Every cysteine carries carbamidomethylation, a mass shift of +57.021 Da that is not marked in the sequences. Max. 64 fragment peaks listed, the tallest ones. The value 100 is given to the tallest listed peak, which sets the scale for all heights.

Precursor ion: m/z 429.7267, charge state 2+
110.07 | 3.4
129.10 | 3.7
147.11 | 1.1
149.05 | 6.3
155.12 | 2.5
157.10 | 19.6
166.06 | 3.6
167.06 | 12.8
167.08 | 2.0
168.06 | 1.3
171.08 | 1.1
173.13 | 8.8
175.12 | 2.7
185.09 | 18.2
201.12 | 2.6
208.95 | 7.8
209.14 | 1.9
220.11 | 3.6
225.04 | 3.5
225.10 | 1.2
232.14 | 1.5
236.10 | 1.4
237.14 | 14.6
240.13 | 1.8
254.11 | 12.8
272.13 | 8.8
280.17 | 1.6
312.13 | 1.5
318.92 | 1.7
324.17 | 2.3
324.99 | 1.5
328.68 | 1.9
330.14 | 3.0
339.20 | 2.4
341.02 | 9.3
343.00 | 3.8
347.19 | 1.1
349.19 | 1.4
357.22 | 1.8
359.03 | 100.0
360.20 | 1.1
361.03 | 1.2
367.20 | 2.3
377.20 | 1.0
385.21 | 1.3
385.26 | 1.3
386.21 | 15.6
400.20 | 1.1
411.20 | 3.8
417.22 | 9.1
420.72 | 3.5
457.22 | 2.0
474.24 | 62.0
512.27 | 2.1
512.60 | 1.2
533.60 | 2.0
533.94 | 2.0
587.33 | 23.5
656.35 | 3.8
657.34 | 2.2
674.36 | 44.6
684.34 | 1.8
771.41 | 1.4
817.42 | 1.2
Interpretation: SPSLGGQGR
Reliability: confident, 99%
Alternatives: nothing close
Chemical formula: C34H59N13O13; Precursor error: +3.9 ppm; Share of listed intensity explained: 53%; Source protein: Protein Smaug homolog 2 (SAMD4B, Q5PRF9); Location: 607-615; Protein's organism: Homo sapiens; Residues whose order the peaks leave open: none
Peaks accounted for:
m/z 474.24: y5
m/z 674.36: y7
m/z 587.33: y6
m/z 157.10: a2
m/z 185.09: b2
m/z 386.21: y8 2+
m/z 254.11: b3-H2O
m/z 417.22: y4
m/z 173.13: internal-SL-CO
m/z 272.13: b3
m/z 656.35: y7-H2O
m/z 420.72: parent-H2O 2+
m/z 175.12: y1
m/z 201.12: internal-SL
m/z 367.20: b4-H2O
m/z 457.22: y5-NH3
m/z 167.08: b2-H2O
m/z 328.68: y7-H2O 2+
m/z 357.22: a4
m/z 232.14: y2
m/z 771.41: y8
m/z 385.21: b4
m/z 400.20: y4-NH3
m/z 360.20: y3
m/z 377.20: y8-H2O 2+

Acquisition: The sample originates from Homo sapiens. Precursors were fragmented using HCD.